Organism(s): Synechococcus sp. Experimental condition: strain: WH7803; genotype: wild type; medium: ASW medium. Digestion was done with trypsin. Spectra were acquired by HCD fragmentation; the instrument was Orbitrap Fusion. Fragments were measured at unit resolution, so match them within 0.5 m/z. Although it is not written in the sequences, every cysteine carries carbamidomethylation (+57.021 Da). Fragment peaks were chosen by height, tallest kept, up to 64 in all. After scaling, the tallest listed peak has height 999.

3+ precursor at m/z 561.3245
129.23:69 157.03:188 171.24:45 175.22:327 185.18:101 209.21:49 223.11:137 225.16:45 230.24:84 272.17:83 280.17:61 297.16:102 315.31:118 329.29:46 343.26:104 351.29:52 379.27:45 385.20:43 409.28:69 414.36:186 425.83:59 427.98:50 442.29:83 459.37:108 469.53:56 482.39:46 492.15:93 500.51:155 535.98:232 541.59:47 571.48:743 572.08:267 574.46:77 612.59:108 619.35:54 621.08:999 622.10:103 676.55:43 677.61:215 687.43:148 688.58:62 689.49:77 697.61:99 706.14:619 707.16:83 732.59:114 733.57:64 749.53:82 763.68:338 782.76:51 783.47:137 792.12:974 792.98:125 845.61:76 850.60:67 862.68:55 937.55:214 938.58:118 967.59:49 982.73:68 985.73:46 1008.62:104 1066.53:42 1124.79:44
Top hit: VGDGLVAAHIIARPHR (almost certain, 99%)
Modified residues: none; Molecular formula: C74H124N26O19; Theoretical neutral mass: 1680.9536 Da; Bond coverage: 12 of 15; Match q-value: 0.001; Measured neutral mass: 1680.952 Da
Interpreted peaks:
129.23 69 a(2)
157.03 188 unassigned
171.24 45 unassigned
175.22 327 y(1)
185.18 101 unassigned
209.21 49 unassigned
223.11 137 unassigned
225.16 45 unassigned
230.24 84 unassigned
272.17 83 b(3)
280.17 61 unassigned
297.16 102 unassigned
315.31 118 unassigned
329.29 46 b(4)
343.26 104 unassigned
351.29 52 unassigned
379.27 45 unassigned
385.20 43 unassigned
409.28 69 y(3)
414.36 186 a(5) or y(11)(3+)
425.83 59 unassigned
427.98 50 unassigned
442.29 83 b(5)
459.37 108 unassigned
469.53 56 unassigned
482.39 46 unassigned
492.15 93 unassigned
500.51 155 y(8)(2+)
535.98 232 y(9)(2+)
541.59 47 unassigned
571.48 743 y(10)(2+)
572.08 267 unassigned
574.46 77 unassigned
612.59 108 b(7) or y(11)-17(2+)
619.35 54 y(5)-17
621.08 999 y(11)(2+)
622.10 103 unassigned
676.55 43 unassigned
677.61 215 unassigned
687.43 148 unassigned
688.58 62 unassigned
689.49 77 unassigned
697.61 99 unassigned
706.14 619 y(13)(2+)
707.16 83 unassigned
732.59 114 y(6)-17
733.57 64 y(6)-17 13C
749.53 82 y(6)
763.68 338 y(14)(2+)
782.76 51 unassigned
783.47 137 unassigned
792.12 974 y(15)(2+)
792.98 125 unassigned
845.61 76 y(7)-17
850.60 67 unassigned
862.68 55 y(7)
937.55 214 unassigned
938.58 118 unassigned
967.59 49 unassigned
982.73 68 unassigned
985.73 46 unassigned
1008.62 104 unassigned
1066.53 42 unassigned
1124.79 44 unassigned